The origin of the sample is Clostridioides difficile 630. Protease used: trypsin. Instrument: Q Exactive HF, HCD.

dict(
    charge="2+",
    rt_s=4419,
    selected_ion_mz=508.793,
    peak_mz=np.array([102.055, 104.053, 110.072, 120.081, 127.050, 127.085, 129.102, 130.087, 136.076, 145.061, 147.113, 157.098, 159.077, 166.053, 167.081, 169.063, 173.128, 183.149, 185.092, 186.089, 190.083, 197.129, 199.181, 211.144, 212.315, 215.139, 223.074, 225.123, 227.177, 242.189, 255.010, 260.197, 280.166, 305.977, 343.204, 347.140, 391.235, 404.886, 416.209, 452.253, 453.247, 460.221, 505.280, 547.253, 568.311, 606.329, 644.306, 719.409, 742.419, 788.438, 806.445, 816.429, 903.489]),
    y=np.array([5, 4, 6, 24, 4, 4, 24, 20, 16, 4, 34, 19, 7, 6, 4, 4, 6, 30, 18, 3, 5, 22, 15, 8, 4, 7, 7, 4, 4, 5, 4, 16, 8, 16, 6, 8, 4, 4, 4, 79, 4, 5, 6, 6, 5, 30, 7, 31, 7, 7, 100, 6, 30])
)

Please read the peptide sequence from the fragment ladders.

Since the precursor at m/z 508.793 has charge 2+, its neutral mass is 1015.571 Da.

Stepping through the y ions from the C-terminus, beginning from water plus a proton (19.018):
y1 147.113: +128.095 = K
y2 260.197: +113.084 = L/I
y3 391.235: +131.038 = M
y4 505.280: +114.045 = N
y5 606.329: +101.049 = T
y6 719.409: +113.080 = L/I
y7 806.445: +87.036 = S
Subtracting the last y ion from MH+: 210.13 = tentatively L/I + P, order unknown

The steps fix {210.13}SLTNMLK, where a mass stands for residues that they leave open. Any L could be I.

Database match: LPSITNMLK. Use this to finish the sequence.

The gap of 210.13 is LP, calculated 210.137.
The peptide's calculated mass is 1015.574 Da.

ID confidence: very high, 99%
Peaks accounted for:
* 104.053 = imm M
* 129.102 = y1-H2O
* 130.087 = y1-NH3
* 147.113 = y1
* 157.098 = PS-CO internal
* 167.081 = PS-H2O internal
* 183.149 = a2
* 185.092 = PS internal
* 197.129 = IT-H2O internal
* 211.144 = b2
* 215.139 = IT internal
* 242.189 = y2-H2O
* 260.197 = y2
* 280.166 = b3-H2O
* 347.140 = TNM internal
* 391.235 = y3
* 452.253 = y8(2+)
* 460.221 = ITNM internal
* 505.280 = y4
* 606.329 = y5
* 644.306 = PSITNM internal
* 719.409 = y6
* 788.438 = y7-H2O
* 806.445 = y7